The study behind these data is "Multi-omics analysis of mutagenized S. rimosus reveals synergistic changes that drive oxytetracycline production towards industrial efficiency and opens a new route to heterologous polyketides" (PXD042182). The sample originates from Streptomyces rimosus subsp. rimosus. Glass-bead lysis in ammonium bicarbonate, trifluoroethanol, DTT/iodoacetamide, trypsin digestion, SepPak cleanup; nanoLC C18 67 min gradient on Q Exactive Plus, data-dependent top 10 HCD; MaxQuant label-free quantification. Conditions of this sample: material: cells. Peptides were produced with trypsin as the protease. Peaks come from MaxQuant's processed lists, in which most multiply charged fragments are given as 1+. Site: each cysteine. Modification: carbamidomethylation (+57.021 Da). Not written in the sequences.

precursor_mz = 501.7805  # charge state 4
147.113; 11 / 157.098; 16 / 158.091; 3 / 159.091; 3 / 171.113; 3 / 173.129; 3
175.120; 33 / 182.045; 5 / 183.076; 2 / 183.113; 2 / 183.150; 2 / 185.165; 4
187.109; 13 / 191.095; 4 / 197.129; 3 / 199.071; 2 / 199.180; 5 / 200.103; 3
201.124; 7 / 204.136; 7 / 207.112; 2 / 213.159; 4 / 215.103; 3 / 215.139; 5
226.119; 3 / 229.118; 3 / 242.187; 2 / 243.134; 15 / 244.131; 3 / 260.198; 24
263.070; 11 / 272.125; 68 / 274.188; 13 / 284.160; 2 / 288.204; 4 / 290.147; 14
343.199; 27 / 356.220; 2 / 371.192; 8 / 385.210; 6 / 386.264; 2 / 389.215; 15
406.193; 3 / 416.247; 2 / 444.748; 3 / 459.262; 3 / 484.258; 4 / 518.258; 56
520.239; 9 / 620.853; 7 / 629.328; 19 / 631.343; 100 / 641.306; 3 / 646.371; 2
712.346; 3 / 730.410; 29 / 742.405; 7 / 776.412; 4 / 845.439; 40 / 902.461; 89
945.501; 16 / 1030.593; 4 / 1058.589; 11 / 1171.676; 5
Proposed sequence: AQAVRPQHGLLSLLNSDGK (90%)
Modifications: none; Formula: C86H146N28O27; Theoretical neutral mass: 2003.0912 Da; Precursor mass error: +0.8 ppm; Intensity explained: 12%; Bond coverage: 9 of 18; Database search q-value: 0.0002; From protein: Integral membrane protein (SRIMR7_19585, A0ABY3Z2N9); Residues: 2-20; Organism: Streptomyces rimosus; Precursor neutral mass: 2003.093 Da
Labelled peaks: 147.11 y1, 183.08 b2-NH3, 187.11 y2-NH3, 200.10 b2, 204.14 y2, 406.19 y4, 444.75 b8(2+), 520.24 y5, 620.85 b12-H2O(2+), 945.50 b9, 1030.59 a10, 1058.59 b10, 1171.68 b11